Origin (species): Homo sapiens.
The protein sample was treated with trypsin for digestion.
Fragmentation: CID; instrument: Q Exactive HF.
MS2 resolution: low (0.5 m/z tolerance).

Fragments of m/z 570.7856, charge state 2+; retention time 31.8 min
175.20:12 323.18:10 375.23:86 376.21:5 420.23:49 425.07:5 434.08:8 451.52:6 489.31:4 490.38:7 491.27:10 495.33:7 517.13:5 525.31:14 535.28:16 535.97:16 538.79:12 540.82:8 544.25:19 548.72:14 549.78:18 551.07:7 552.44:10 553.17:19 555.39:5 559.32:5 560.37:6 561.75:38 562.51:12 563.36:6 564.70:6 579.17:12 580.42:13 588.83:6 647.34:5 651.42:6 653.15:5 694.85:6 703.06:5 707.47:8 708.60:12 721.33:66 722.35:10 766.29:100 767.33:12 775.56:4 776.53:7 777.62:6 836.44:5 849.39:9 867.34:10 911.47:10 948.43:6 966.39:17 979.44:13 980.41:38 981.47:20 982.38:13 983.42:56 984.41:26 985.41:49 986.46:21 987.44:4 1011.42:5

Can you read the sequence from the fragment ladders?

The precursor ion (m/z 570.7856, charge 2+) has a neutral mass of 1139.557 Da.

y ladder, read from the C-terminal end, beginning with water plus a proton (19.018):
y1 175.20: +156.18 = R
y3 375.23: +200.03 = maybe A + E, or L/I + S, or T + V; order not shown
y4 490.38: +115.15 = D
y6 721.33: +230.95 = maybe A + C(+57.02); order not shown
Interval from the last y ion to the full peptide (MH+): 419.23 = D with the terminal +304.21

b-ion series, N-terminus onward, starting at 1.007 (a proton):
b1 420.23: +419.22 = D with the terminal +304.21
b2 491.27: +71.04 = A
b3 651.42: +160.15 = C(+57.02)
b4 766.29: +114.87 = D
b5 867.34: +101.05 = T
b6 966.39: +99.05 = V
From the last b ion up to MH+ less water: 156.16 = R

The matched peptide is (+304.21)-DAC(+57.02)DTVR, calculated mass 1139.557 Da.

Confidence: 98%
Interpreted peaks: 175.20 y1, 375.23 y3, 376.21 y3+i, 420.23 b1, 490.38 y4, 491.27 b2, 561.75 prec-H2O(2+), 651.42 b3, 721.33 y6, 722.35 y6+i, 766.29 b4, 767.33 b4+i, 849.39 b5-H2O, 867.34 b5, 948.43 b6-H2O, 966.39 b6